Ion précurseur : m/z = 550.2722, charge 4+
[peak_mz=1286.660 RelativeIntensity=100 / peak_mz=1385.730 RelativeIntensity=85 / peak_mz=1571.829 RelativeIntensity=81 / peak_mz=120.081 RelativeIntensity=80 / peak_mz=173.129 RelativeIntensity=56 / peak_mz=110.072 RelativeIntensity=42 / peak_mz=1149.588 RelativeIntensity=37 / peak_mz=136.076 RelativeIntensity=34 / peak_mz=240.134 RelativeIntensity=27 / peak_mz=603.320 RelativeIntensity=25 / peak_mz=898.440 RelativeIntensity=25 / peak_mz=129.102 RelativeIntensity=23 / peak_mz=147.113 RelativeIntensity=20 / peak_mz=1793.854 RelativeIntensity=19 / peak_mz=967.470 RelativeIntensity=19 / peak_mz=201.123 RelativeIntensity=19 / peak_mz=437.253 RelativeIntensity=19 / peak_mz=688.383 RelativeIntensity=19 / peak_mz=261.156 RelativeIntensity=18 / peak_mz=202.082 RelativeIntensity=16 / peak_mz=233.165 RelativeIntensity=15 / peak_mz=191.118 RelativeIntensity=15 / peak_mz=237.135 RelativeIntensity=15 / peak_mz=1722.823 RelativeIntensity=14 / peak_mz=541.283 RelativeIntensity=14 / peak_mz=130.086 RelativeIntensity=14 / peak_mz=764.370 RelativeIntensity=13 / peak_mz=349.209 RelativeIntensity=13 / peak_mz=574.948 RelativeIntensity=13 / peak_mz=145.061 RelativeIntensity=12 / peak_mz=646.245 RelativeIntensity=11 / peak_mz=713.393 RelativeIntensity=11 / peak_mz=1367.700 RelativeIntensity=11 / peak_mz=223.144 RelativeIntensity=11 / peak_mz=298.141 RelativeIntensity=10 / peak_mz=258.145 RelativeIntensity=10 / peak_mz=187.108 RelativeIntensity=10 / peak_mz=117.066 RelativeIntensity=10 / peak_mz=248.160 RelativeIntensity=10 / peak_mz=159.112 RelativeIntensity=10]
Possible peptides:
1) GSLFAC[Trioxidation]SVVHEGLHNHLTTK (prob. 75%)
2) something unlisted (prob. 25%)
Peak identities:
147.113 y1
248.160 y2
349.209 y3
713.393 y6
1286.660 y11
1385.730 y12
1571.829 y14
1722.823 y15
574.948 y15³⁺
1793.854 y16
145.061 b2
258.145 b3
129.102 y1-H2O
130.086 y1-NH3
240.134 b3-H2O
117.066 a2
159.112 int(SV-CO)
173.129 int(SL-CO)
187.108 int(SV)
201.123 int(SL)
237.135 int(VH)
110.072 immonium H
120.081 immonium F

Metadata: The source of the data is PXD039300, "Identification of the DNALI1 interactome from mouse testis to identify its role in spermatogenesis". The biological material was derived from Mus musculus. Recorded for this sample: material: testis; genotype: wild type; treatment: anti-DNALI1 immunoprecipitation; extract: anti-DNALI1 immunoprecipitate; method: Orbitrap Fusion HCD DDA. Proteolysis was carried out with trypsin. Fragment m/z values are singly charged equivalents where a charge could be assigned, and as recorded otherwise.